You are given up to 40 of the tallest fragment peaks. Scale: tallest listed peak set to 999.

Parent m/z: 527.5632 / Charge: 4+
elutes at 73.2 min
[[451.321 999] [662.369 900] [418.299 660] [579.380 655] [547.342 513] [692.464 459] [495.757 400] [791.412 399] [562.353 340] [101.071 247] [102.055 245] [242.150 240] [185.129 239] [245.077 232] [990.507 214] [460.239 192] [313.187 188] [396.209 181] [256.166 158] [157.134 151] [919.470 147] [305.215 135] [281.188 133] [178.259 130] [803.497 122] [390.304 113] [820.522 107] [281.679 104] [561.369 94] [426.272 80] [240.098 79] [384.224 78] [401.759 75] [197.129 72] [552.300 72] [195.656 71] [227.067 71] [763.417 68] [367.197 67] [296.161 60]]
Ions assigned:
mz,ion
101.071,Imm-Q
102.055,Imm-E
157.134,internal-AL-CO
185.129,internal-AL
227.067,internal-ED-H2O
242.150,internal-LQ
245.077,internal-ED
256.166,internal-ALA
281.679,y2-NH3++
305.215,intact tag
313.187,internal-QAL
384.224,internal-QALA
390.304,a1
418.299,b1
426.272,internal-LALQ
451.321,y1
547.342,b2
561.369,y2-H2O
562.353,y2-NH3
579.380,y2
662.369,b3
692.464,y3
763.417,a4
791.412,b4
803.497,y4-NH3
820.522,y4
919.470,b5
990.507,b6
Suggested sequence: (tmtpro)-IEDEQALALQLQK(tmtpro)
Confidence: confident
Could also be: none close
Modifications: a TMTpro tag on the N-terminus and a TMTpro tag on K13; Formula: C81[13C]14H161N19[15N]4O29; Share of listed intensity explained: 84%; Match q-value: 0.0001; Protein: Myosin-6 (Myh6, Q02566); Location: 1096-1108; Precursor neutral mass: 2106.224 Da; Residues the ladder does not order: L7-L9

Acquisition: Organism: Mus musculus. Protease: trypsin. Setup: Orbitrap Fusion Lumos, HCD.